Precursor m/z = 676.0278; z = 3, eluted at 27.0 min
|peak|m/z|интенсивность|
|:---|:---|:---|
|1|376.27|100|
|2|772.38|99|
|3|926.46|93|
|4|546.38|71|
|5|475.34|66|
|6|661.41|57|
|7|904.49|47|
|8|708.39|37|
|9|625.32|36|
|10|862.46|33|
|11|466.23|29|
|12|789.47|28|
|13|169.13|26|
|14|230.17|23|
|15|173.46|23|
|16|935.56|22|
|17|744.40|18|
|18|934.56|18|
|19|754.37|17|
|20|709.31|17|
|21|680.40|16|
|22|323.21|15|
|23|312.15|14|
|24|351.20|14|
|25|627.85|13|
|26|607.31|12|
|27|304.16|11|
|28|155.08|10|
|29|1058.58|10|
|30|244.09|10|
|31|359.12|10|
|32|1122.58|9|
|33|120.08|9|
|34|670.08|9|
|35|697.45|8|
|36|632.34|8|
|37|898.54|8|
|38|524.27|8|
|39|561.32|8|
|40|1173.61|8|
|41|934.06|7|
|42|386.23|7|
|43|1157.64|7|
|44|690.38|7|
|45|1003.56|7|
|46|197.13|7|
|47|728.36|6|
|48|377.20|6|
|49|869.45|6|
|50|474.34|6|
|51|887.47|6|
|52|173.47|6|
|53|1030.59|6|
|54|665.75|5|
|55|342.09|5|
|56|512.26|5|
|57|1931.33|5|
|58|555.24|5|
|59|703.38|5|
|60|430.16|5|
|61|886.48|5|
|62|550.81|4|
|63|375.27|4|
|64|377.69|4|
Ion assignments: 376.27 is y1, 475.34 is y2, 546.38 is y3, 661.41 is y4, 789.47 is y5, 904.49 is y6, 1003.56 is y7, 550.81 is y8^2, 1157.64 is y9, 627.85 is y10^2, 377.20 is b1, 524.27 is b2, 625.32 is b3, 772.38 is b4, 926.46 is b6, 1122.58 is b8, 386.23 is y5-18^2, 886.48 is y6-18, 561.32 is b3-64, 607.31 is b3-18, 708.39 is b4-64, 754.37 is b4-18, 862.46 is b6-64, 1058.58 is b8-64, 1173.61 is b9-64, 744.40 is a4, 155.08 is internal PG, 169.13 is internal PV-28, 197.13 is internal PV, 244.09 is internal DQ, 312.15 is internal PVD, 351.20 is internal PGPV, 359.12 is internal DQD, 430.16 is internal DQDA, 466.23 is internal PGPVD, 555.24 is internal PVDQD, 120.08 is imm. F, 230.17 is whole tag
What it could be: {"[TMT6plex]-M[Oxidation]FTFPGPVDQDAVK[TMT6plex]": "near certain, 99%"}
PTMs: a TMT 6/10/11-plex tag on the N-terminus, oxidation on M1 and a TMT 6/10/11-plex tag on K14
Formula: C87[13C]8H146N18[15N]2O26S
Calculated monoisotopic mass: 2025.0647 Da
Mass error: -1.5 ppm
Matched intensity: 80%
Backbone bonds with an ion: 13 of 13
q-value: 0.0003
Protein's organism: Chaetomium thermophilum
Precursor neutral mass: 2025.062 Da

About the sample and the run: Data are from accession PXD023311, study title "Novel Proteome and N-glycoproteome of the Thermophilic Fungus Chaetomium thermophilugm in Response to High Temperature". Taxonomy: Thermochaetoides thermophila. Recorded for this sample: strain: CGMCC 3.17990; material: mycelium; medium: CCM medium; time: 3 days growth; temperature: 30, 50 and 55 °C mixed in one TMT set; fraction: 7. The proteins underwent trypsin digestion. For these measurements the instrument was Q Exactive Plus and fragmentation was done by HCD.